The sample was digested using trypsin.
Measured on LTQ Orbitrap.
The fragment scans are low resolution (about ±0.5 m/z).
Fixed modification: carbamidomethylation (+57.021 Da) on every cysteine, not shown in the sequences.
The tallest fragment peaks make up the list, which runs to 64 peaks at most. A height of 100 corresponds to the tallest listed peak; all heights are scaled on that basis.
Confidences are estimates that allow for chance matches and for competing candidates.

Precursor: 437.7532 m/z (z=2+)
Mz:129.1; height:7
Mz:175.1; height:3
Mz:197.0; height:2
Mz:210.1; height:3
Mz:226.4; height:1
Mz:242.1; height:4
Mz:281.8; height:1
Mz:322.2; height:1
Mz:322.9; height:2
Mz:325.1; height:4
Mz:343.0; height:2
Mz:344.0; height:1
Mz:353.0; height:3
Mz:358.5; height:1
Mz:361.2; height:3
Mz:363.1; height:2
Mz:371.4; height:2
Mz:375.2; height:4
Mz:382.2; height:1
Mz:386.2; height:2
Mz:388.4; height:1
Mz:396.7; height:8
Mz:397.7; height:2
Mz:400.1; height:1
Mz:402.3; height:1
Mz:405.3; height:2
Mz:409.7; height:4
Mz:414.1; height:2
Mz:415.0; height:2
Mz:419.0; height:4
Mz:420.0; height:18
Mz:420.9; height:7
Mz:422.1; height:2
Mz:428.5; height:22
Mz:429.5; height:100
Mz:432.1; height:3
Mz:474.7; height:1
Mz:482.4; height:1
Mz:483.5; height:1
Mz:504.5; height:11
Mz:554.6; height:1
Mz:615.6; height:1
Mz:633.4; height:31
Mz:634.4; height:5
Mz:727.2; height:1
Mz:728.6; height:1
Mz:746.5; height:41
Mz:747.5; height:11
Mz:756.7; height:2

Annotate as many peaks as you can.
- 175.1: y1 +R
- 375.2: y3 +TV
- 504.5: y4 +E
- 633.4: y5 +E
- 746.5: y6 +L
- 428.5: p-H2O++
- 634.4: y5 13C
- 747.5: y6 13C

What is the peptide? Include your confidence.
KLEETVR
Chance of being right: 0.95
Runners-up: none in contention